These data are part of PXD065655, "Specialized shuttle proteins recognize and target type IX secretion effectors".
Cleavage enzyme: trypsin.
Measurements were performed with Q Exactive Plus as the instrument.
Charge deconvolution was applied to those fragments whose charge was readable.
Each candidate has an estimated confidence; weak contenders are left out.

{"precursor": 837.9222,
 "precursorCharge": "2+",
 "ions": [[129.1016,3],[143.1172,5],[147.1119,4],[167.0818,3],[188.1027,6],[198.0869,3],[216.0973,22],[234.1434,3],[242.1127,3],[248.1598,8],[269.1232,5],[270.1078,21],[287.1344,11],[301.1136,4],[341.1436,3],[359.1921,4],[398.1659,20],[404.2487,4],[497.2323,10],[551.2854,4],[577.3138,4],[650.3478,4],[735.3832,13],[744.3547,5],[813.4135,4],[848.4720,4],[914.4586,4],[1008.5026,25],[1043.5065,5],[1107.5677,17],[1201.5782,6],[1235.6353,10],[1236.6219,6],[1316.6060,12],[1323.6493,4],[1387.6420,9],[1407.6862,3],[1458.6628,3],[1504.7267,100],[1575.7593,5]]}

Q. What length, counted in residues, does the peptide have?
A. It contains 15 residues.

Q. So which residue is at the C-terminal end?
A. K, lysine.

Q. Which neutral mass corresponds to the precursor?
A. The neutral mass is 1673.830 Da, from (m/z − 1.00728) × 2.

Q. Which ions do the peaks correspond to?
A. 147.1119 = y1, 248.1598 = y2, 577.3138 = y5, 735.3832 = y7, 848.4720 = y8, 1008.5026 = y9, 1107.5677 = y10, 1235.6353 = y11, 1407.6862 = y12, 1504.7267 = y13, 1575.7593 = y14, 129.1016 = y1-H2O, 359.1921 = y3-H2O, 744.3547 = y13-NH3++, 143.1172 = a2, 242.1127 = internal-PD[Carbamidomethyl]-CO, 270.1078 = internal-PD[Carbamidomethyl], 301.1136 = internal-D[Carbamidomethyl]Q, 341.1436 = internal-APD[Carbamidomethyl], 398.1659 = internal-PD[Carbamidomethyl]Q, 497.2323 = internal-PD[Carbamidomethyl]QV

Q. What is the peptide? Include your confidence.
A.
  VAPD[Carbamidomethyl]QVC[Carbamidomethyl]ISATVETK, 90%